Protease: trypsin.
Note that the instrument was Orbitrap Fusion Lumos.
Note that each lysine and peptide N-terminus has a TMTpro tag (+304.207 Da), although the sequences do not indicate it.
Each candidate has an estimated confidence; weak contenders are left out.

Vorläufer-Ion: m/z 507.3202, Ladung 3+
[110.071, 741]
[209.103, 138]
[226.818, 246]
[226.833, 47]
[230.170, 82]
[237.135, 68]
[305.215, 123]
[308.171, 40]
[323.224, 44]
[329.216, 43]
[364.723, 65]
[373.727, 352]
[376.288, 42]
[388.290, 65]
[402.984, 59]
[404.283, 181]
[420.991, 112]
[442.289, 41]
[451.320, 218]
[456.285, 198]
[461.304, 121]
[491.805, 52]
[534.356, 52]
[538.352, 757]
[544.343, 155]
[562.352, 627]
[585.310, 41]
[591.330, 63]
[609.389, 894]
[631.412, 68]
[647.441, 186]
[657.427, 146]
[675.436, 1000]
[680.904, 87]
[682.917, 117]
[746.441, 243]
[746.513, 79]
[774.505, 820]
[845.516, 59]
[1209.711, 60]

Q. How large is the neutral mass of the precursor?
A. 1518.939 Da, from (m/z − 1.00728) × 3.

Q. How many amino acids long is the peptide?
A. Residues: 9.

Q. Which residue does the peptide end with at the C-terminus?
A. It is lysine (K).

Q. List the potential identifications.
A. VGTLVHASK
Match probability: 0.99

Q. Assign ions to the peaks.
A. 451.320 is y1 | 538.352 is y2 | 609.389 is y3 | 746.441 is y4 | 373.727 is y4^2 | 845.516 is y5 | 404.283 is b1 | 461.304 is b2 | 562.352 is b3 | 675.436 is b4 | 774.505 is b5 | 456.285 is b6^2 | 491.805 is b7^2 | 364.723 is y4-H2O^2 | 544.343 is b3-H2O | 657.427 is b4-H2O | 376.288 is a1 | 534.356 is a3 | 647.441 is a4 | 746.513 is a5 | 209.103 is int HA | 237.135 is int VH | 308.171 is int VHA | 110.071 is immonium H | 305.215 is whole tag

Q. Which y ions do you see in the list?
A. y1, y2, y3, y4 and y5.